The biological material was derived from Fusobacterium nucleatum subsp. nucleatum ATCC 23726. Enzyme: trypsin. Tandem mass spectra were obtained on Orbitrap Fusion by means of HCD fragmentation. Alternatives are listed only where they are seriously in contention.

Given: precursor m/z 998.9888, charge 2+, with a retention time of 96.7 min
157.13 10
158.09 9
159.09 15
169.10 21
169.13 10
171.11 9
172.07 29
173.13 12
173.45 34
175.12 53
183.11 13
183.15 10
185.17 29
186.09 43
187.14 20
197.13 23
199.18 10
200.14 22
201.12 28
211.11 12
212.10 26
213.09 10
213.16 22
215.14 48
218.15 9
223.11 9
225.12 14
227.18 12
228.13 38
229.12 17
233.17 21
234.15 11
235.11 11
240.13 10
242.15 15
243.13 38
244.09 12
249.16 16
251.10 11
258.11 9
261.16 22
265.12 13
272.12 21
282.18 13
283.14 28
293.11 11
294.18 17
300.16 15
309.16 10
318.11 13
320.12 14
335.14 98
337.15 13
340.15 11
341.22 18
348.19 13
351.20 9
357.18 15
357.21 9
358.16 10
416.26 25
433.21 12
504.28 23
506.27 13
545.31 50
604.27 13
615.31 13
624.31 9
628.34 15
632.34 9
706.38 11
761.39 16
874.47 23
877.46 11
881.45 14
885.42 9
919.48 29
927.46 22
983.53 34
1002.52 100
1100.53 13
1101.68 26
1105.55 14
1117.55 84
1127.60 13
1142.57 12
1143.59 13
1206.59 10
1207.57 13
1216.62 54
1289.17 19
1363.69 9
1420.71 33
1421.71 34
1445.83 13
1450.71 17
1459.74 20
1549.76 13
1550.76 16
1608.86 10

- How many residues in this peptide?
  Length: 18 residues.

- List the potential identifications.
  NGYLEGFVN[Deamidated]GAITDEQLR
Posterior probability: 0.99

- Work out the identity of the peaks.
  y1-NH3: 158.09
b2: 172.07
y1: 175.12
internal GAI: 242.15
internal N[Deamidated]GA: 244.09
internal VN[Deamidated]G: 272.12
internal LEG: 300.16
b3-NH3: 318.11
b3: 335.14
internal N[Deamidated]GAI: 357.18
y3: 416.26
internal EGFV: 433.21
y4: 545.31
y6: 761.39
y7: 874.47
y9: 1002.52
y10-NH3: 1100.53
y10: 1117.55
y11: 1216.62
y12: 1363.69
y13: 1420.71
y13 isotope: 1421.71
y14: 1549.76
y14 isotope: 1550.76

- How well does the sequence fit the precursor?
  The calculated value is m/z 998.9842, and the resulting error is +4.6 ppm.

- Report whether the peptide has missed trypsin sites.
  No site was missed.

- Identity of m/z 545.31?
  That's y4 at m/z 545.31, in other words the last 4 residues (EQLR), charge 1+.